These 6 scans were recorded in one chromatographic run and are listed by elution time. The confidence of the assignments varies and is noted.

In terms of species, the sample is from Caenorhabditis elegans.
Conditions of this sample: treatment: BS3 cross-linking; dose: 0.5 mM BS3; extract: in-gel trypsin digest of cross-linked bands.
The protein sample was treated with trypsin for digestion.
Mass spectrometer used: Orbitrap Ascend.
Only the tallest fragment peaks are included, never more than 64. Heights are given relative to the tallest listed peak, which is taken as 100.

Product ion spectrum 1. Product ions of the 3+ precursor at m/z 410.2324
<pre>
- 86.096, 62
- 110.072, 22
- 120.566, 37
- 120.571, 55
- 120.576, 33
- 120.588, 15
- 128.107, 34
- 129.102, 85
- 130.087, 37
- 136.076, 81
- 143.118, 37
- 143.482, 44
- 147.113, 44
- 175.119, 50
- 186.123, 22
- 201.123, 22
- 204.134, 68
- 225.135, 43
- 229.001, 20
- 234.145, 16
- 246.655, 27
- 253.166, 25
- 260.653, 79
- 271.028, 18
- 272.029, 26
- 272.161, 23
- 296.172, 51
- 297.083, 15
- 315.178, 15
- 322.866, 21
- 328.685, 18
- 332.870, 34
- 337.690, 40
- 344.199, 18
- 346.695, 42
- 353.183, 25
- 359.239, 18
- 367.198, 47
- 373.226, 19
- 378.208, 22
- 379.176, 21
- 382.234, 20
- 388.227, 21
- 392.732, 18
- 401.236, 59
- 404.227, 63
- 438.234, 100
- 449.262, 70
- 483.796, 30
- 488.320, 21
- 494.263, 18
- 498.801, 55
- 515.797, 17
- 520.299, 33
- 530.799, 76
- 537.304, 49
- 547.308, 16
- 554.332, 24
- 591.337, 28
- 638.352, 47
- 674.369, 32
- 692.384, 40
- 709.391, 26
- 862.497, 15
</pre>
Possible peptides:
  [Acetyl]-IRHAATVAYGK (85%)
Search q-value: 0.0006; Precursor neutral mass: 1227.675 Da
Fragment matches:
<pre>
- 86.096, 62 L/I immonium
- 110.072, 22 H immonium
- 120.566, 37 n/a
- 120.571, 55 n/a
- 120.576, 33 n/a
- 120.588, 15 n/a
- 128.107, 34 a1
- 129.102, 85 y1-H2O
- 130.087, 37 y1-NH3
- 136.076, 81 Y immonium
- 143.118, 37 n/a
- 143.482, 44 n/a
- 147.113, 44 y1
- 175.119, 50 n/a
- 186.123, 22 y2-H2O
- 201.123, 22 internal TV
- 204.134, 68 y2
- 225.135, 43 b3++
- 229.001, 20 n/a
- 234.145, 16 n/a
- 246.655, 27 n/a
- 253.166, 25 n/a
- 260.653, 79 b4++
- 271.028, 18 n/a
- 272.029, 26 n/a
- 272.161, 23 internal ATV
- 296.172, 51 b5++
- 297.083, 15 n/a
- 315.178, 15 n/a
- 322.866, 21 n/a
- 328.685, 18 n/a
- 332.870, 34 n/a
- 337.690, 40 b6-H2O++
- 344.199, 18 n/a
- 346.695, 42 b6++
- 353.183, 25 n/a
- 359.239, 18 n/a
- 367.198, 47 y3
- 373.226, 19 n/a
- 378.208, 22 n/a
- 379.176, 21 n/a
- 382.234, 20 n/a
- 388.227, 21 n/a
- 392.732, 18 n/a
- 401.236, 59 n/a
- 404.227, 63 p-H2O+++
- 438.234, 100 y4
- 449.262, 70 b3
- 483.796, 30 n/a
- 488.320, 21 n/a
- 494.263, 18 n/a
- 498.801, 55 n/a
- 515.797, 17 n/a
- 520.299, 33 b4
- 530.799, 76 n/a
- 537.304, 49 y5
- 547.308, 16 n/a
- 554.332, 24 n/a
- 591.337, 28 b5
- 638.352, 47 y6
- 674.369, 32 b6-H2O
- 692.384, 40 b6
- 709.391, 26 y7
- 862.497, 15 b8
</pre>

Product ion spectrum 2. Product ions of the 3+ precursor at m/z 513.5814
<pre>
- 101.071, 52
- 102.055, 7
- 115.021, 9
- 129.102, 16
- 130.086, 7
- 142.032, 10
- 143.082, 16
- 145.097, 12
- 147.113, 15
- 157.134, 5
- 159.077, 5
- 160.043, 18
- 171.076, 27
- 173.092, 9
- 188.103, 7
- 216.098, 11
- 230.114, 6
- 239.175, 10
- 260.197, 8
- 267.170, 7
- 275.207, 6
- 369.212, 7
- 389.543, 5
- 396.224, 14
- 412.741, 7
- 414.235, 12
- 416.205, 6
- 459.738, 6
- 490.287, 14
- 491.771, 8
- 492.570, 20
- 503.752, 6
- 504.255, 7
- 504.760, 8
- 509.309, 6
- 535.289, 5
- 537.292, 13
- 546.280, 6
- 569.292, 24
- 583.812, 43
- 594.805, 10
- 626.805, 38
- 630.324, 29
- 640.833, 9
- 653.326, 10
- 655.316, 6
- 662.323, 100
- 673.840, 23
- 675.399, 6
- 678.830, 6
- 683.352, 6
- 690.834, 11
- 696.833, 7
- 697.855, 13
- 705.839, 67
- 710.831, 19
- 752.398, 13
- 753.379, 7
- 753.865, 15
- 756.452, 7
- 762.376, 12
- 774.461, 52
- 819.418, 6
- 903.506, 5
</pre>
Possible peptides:
  [Carbamidomethyl]-ASADSM[Oxidation]IDRVC[Carbamidomethyl]IK (35%)
Precursor neutral mass: 1537.722 Da
Fragment matches:
<pre>
- 101.071, 52 a1
- 102.055, 7 n/a
- 115.021, 9 n/a
- 129.102, 16 y1-H2O
- 130.086, 7 y1-NH3
- 142.032, 10 n/a
- 143.082, 16 n/a
- 145.097, 12 n/a
- 147.113, 15 y1
- 157.134, 5 n/a
- 159.077, 5 n/a
- 160.043, 18 n/a
- 171.076, 27 n/a
- 173.092, 9 n/a
- 188.103, 7 a2
- 216.098, 11 b2
- 230.114, 6 n/a
- 239.175, 10 n/a
- 260.197, 8 y2
- 267.170, 7 n/a
- 275.207, 6 n/a
- 369.212, 7 n/a
- 389.543, 5 n/a
- 396.224, 14 n/a
- 412.741, 7 n/a
- 414.235, 12 n/a
- 416.205, 6 internal RVC[Carbamidomethyl]
- 459.738, 6 n/a
- 490.287, 14 n/a
- 491.771, 8 n/a
- 492.570, 20 n/a
- 503.752, 6 n/a
- 504.255, 7 n/a
- 504.760, 8 n/a
- 509.309, 6 n/a
- 535.289, 5 n/a
- 537.292, 13 y9-CH4SO++
- 546.280, 6 n/a
- 569.292, 24 y9++
- 583.812, 43 n/a
- 594.805, 10 y10-CH4SO++
- 626.805, 38 y10++
- 630.324, 29 y11-CH4SO++
- 640.833, 9 n/a
- 653.326, 10 n/a
- 655.316, 6 n/a
- 662.323, 100 y11++
- 673.840, 23 y12-CH4SO++
- 675.399, 6 y5
- 678.830, 6 n/a
- 683.352, 6 n/a
- 690.834, 11 n/a
- 696.833, 7 y12-H2O++
- 697.855, 13 n/a
- 705.839, 67 y12++
- 710.831, 19 n/a
- 752.398, 13 n/a
- 753.379, 7 n/a
- 753.865, 15 n/a
- 756.452, 7 n/a
- 762.376, 12 n/a
- 774.461, 52 n/a
- 819.418, 6 n/a
- 903.506, 5 y7
</pre>

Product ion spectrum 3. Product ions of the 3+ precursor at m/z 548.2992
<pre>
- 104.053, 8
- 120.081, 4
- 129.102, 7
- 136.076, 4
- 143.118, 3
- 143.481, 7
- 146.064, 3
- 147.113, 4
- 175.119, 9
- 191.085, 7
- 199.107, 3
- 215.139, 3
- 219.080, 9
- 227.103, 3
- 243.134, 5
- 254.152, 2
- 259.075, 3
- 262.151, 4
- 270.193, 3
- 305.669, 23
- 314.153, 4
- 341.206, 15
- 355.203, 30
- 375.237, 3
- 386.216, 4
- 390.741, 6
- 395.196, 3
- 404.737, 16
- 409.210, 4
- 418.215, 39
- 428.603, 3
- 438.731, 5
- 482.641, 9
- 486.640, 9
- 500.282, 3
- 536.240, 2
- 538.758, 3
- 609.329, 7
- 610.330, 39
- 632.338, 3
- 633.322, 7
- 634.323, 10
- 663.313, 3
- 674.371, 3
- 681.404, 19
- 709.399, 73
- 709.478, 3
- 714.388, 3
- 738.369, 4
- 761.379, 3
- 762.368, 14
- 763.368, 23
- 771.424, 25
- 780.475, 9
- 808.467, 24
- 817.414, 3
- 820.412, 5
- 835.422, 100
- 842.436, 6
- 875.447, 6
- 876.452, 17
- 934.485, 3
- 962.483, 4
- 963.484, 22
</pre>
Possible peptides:
  IRPAD[Carbamidomethyl]VVPETIM[Oxidation]TK (60%)
  [Carbamidomethyl]-IRPADVVPETIM[Oxidation]TK (10%)
The fragments leave the site open.
Precursor neutral mass: 1641.876 Da
Fragment matches (top candidate):
<pre>
- 104.053, 8 M immonium
- 120.081, 4 n/a
- 129.102, 7 y1-H2O
- 136.076, 4 n/a
- 143.118, 3 n/a
- 143.481, 7 n/a
- 146.064, 3 n/a
- 147.113, 4 y1
- 175.119, 9 b3-H2O++
- 191.085, 7 n/a
- 199.107, 3 internal PE-CO
- 215.139, 3 internal TI
- 219.080, 9 n/a
- 227.103, 3 internal PE
- 243.134, 5 n/a
- 254.152, 2 n/a
- 259.075, 3 n/a
- 262.151, 4 n/a
- 270.193, 3 b2
- 305.669, 23 b5++
- 314.153, 4 n/a
- 341.206, 15 n/a
- 355.203, 30 b6++
- 375.237, 3 n/a
- 386.216, 4 y7-CH4SO++
- 390.741, 6 n/a
- 395.196, 3 y3
- 404.737, 16 b7++
- 409.210, 4 y7-H2O++
- 418.215, 39 y7++
- 428.603, 3 n/a
- 438.731, 5 n/a
- 482.641, 9 n/a
- 486.640, 9 n/a
- 500.282, 3 n/a
- 536.240, 2 n/a
- 538.758, 3 n/a
- 609.329, 7 y5
- 610.330, 39 b5
- 632.338, 3 n/a
- 633.322, 7 n/a
- 634.323, 10 n/a
- 663.313, 3 n/a
- 674.371, 3 y6-CH4SO
- 681.404, 19 a6
- 709.399, 73 b6
- 709.478, 3 n/a
- 714.388, 3 n/a
- 738.369, 4 y6
- 761.379, 3 n/a
- 762.368, 14 n/a
- 763.368, 23 n/a
- 771.424, 25 y7-CH4SO
- 780.475, 9 a7
- 808.467, 24 b7
- 817.414, 3 y7-H2O
- 820.412, 5 n/a
- 835.422, 100 y7
- 842.436, 6 n/a
- 875.447, 6 n/a
- 876.452, 17 n/a
- 934.485, 3 y8
- 962.483, 4 n/a
- 963.484, 22 n/a
</pre>

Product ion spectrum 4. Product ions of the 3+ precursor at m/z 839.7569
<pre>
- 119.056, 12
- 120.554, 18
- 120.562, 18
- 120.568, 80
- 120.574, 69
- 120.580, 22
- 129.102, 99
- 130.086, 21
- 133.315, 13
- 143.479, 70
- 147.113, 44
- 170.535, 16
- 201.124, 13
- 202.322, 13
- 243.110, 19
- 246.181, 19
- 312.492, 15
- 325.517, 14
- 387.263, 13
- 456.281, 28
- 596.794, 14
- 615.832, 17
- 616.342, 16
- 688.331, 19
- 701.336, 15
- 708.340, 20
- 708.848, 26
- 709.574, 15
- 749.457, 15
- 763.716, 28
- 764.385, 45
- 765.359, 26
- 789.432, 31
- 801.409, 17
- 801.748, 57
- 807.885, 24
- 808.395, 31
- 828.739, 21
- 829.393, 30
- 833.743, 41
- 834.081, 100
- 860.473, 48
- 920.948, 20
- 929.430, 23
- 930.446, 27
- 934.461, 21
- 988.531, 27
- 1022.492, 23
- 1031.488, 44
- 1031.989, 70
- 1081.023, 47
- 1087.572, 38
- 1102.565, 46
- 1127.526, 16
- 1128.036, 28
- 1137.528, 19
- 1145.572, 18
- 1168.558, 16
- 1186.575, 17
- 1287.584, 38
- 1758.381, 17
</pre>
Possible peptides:
  DLKVH[Carbamidomethyl]SEEYEKNQAEIEATVK (55%)
  DLKVHSE[Carbamidomethyl]EYEKNQAEIEATVK (5%)
  DLKVHSEE[Carbamidomethyl]YEKNQAEIEATVK (5%)
  DLKVHSEEYE[Carbamidomethyl]KNQAEIEATVK (5%)
The fragments leave the site open.
Precursor neutral mass: 2516.249 Da
Fragment matches (top candidate):
<pre>
- 119.056, 12 n/a
- 120.554, 18 n/a
- 120.562, 18 n/a
- 120.568, 80 n/a
- 120.574, 69 n/a
- 120.580, 22 n/a
- 129.102, 99 y1-H2O
- 130.086, 21 y1-NH3
- 133.315, 13 n/a
- 143.479, 70 n/a
- 147.113, 44 y1
- 170.535, 16 n/a
- 201.124, 13 a2
- 202.322, 13 n/a
- 243.110, 19 internal NQ
- 246.181, 19 y2
- 312.492, 15 n/a
- 325.517, 14 n/a
- 387.263, 13 n/a
- 456.281, 28 b4
- 596.794, 14 n/a
- 615.832, 17 y11++
- 616.342, 16 n/a
- 688.331, 19 n/a
- 701.336, 15 n/a
- 708.340, 20 b11++
- 708.848, 26 b11++ iso1
- 709.574, 15 n/a
- 749.457, 15 n/a
- 763.716, 28 y19+++
- 764.385, 45 n/a
- 765.359, 26 b12++
- 789.432, 31 y7
- 801.409, 17 y20+++
- 801.748, 57 n/a
- 807.885, 24 n/a
- 808.395, 31 n/a
- 828.739, 21 n/a
- 829.393, 30 b13++
- 833.743, 41 p-H2O+++
- 834.081, 100 p-NH3+++
- 860.473, 48 y8
- 920.948, 20 n/a
- 929.430, 23 b15++
- 930.446, 27 n/a
- 934.461, 21 y16++
- 988.531, 27 y9
- 1022.492, 23 y17-H2O++
- 1031.488, 44 y17++
- 1031.989, 70 y17++ iso1
- 1081.023, 47 y18++
- 1087.572, 38 n/a
- 1102.565, 46 y10
- 1127.526, 16 b19-H2O++
- 1128.036, 28 b19-NH3++
- 1137.528, 19 n/a
- 1145.572, 18 n/a
- 1168.558, 16 n/a
- 1186.575, 17 n/a
- 1287.584, 38 b10
- 1758.381, 17 n/a
</pre>

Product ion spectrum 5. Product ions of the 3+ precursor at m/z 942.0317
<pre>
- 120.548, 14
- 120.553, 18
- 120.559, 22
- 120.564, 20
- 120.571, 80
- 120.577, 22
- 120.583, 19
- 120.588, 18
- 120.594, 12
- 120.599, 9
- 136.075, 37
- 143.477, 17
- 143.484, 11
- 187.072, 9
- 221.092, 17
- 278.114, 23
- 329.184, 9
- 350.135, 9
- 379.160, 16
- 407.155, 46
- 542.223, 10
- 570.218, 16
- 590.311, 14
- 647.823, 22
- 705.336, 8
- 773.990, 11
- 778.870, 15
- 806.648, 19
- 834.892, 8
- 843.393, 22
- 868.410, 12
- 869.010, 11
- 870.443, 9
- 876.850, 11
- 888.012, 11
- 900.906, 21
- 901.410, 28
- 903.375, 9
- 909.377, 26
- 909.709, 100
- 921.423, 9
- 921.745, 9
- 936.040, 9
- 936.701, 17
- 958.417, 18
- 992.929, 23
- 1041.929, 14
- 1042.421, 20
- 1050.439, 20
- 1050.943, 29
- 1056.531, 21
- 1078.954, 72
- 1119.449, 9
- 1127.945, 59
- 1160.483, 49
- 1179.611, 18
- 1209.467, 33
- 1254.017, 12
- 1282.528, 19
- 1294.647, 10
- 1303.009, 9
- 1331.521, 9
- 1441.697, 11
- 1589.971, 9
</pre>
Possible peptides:
  YGGEYGDS[Phospho]DDEFDDSFDRQSIQAK (99%)
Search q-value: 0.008; Precursor neutral mass: 2823.073 Da
Fragment matches:
<pre>
- 120.548, 14 n/a
- 120.553, 18 n/a
- 120.559, 22 n/a
- 120.564, 20 n/a
- 120.571, 80 n/a
- 120.577, 22 n/a
- 120.583, 19 n/a
- 120.588, 18 n/a
- 120.594, 12 n/a
- 120.599, 9 n/a
- 136.075, 37 Y immonium
- 143.477, 17 n/a
- 143.484, 11 n/a
- 187.072, 9 internal GE
- 221.092, 17 b2
- 278.114, 23 b3
- 329.184, 9 y3-NH3
- 350.135, 9 internal GEY
- 379.160, 16 a4
- 407.155, 46 b4
- 542.223, 10 a5
- 570.218, 16 b5
- 590.311, 14 y10++
- 647.823, 22 y11++
- 705.336, 8 y12++
- 773.990, 11 n/a
- 778.870, 15 y13++
- 806.648, 19 n/a
- 834.892, 8 n/a
- 843.393, 22 y14++
- 868.410, 12 n/a
- 869.010, 11 n/a
- 870.443, 9 n/a
- 876.850, 11 n/a
- 888.012, 11 n/a
- 900.906, 21 y15++
- 901.410, 28 y15++ iso1
- 903.375, 9 n/a
- 909.377, 26 p-H3PO4+++
- 909.709, 100 n/a
- 921.423, 9 n/a
- 921.745, 9 n/a
- 936.040, 9 p-H2O+++
- 936.701, 17 n/a
- 958.417, 18 y16++
- 992.929, 23 y17-H3PO4++
- 1041.929, 14 y17++
- 1042.421, 20 n/a
- 1050.439, 20 y18-H3PO4++
- 1050.943, 29 y18-H3PO4++ iso1
- 1056.531, 21 n/a
- 1078.954, 72 y19-H3PO4++
- 1119.449, 9 n/a
- 1127.945, 59 y19++
- 1160.483, 49 y20-H3PO4++
- 1179.611, 18 y10
- 1209.467, 33 y20++
- 1254.017, 12 n/a
- 1282.528, 19 n/a
- 1294.647, 10 y11
- 1303.009, 9 n/a
- 1331.521, 9 n/a
- 1441.697, 11 n/a
- 1589.971, 9 n/a
</pre>

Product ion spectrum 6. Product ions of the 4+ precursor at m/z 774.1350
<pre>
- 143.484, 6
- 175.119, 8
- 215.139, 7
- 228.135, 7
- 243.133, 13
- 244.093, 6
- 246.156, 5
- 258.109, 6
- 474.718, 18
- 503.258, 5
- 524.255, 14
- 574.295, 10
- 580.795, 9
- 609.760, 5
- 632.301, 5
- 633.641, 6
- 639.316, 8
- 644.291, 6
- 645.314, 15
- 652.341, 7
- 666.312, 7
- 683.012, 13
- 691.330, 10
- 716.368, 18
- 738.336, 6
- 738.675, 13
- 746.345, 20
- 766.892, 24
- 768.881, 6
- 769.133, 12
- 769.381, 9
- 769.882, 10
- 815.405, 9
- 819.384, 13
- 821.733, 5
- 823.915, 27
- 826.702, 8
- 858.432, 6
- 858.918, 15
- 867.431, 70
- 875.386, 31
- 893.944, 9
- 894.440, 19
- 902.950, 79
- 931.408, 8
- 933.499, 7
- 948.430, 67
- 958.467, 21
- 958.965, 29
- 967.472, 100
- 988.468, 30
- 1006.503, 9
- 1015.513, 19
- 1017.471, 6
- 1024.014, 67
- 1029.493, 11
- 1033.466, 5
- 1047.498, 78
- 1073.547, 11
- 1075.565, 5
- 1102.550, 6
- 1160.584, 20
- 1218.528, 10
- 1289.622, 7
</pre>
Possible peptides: no confident match
Precursor neutral mass: 3092.511 Da